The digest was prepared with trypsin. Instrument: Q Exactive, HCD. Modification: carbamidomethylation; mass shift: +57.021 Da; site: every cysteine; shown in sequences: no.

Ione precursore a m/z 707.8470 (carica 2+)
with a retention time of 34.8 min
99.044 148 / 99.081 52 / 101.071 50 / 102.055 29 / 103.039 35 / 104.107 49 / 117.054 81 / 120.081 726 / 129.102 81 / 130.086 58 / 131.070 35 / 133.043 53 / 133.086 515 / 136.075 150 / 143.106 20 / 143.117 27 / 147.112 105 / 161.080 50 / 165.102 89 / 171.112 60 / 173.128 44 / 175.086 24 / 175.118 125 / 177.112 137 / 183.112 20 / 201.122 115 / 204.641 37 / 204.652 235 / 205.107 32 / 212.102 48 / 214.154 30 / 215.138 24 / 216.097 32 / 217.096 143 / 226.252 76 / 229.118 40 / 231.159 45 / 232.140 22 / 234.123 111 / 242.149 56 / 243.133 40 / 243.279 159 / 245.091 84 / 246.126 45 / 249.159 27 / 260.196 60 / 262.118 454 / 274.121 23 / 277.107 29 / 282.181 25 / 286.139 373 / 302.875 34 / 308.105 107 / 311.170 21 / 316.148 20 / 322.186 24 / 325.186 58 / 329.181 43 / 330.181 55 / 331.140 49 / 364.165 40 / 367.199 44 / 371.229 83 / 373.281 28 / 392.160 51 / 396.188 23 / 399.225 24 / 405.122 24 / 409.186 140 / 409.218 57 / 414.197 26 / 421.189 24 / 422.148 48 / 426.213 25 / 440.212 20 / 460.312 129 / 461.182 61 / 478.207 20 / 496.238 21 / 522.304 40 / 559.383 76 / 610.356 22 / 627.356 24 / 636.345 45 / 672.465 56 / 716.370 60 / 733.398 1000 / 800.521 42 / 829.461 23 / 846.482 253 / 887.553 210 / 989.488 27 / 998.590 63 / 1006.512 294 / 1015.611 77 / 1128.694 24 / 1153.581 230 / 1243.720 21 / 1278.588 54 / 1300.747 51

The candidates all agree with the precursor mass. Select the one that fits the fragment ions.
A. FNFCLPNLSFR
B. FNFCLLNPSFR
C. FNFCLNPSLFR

The peptide is FNFCLPNLSFR (A). Count of matched b and y ions: 12 for A, 10 for B and 10 for C.

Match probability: 0.99
Marked peaks: 175.118 -> y1+, 322.186 -> y2+, 409.218 -> y3+, 522.304 -> y4+, 636.345 -> y5+, 733.398 -> y6+, 367.199 -> y6++, 846.482 -> y7+, 1006.512 -> y8+, 1153.581 -> y9+, 262.118 -> b2+, 409.186 -> b3+, 716.370 -> y6-NH3+, 829.461 -> y7-NH3+, 989.488 -> y8-NH3+, 245.091 -> b2-NH3+, 392.160 -> b3-NH3+, 234.123 -> a2+, 173.128 -> internal-LS-CO, 183.112 -> internal-LS-H2O, 201.122 -> internal-LS, 212.102 -> internal-PN, 246.126 -> internal-CL-CO, 274.121 -> internal-CL, 308.105 -> internal-FC, 325.186 -> internal-LPN, 421.189 -> internal-FCL, 422.148 -> internal-NFC, 120.081 -> Imm-F, 133.043 -> Imm-C(cam)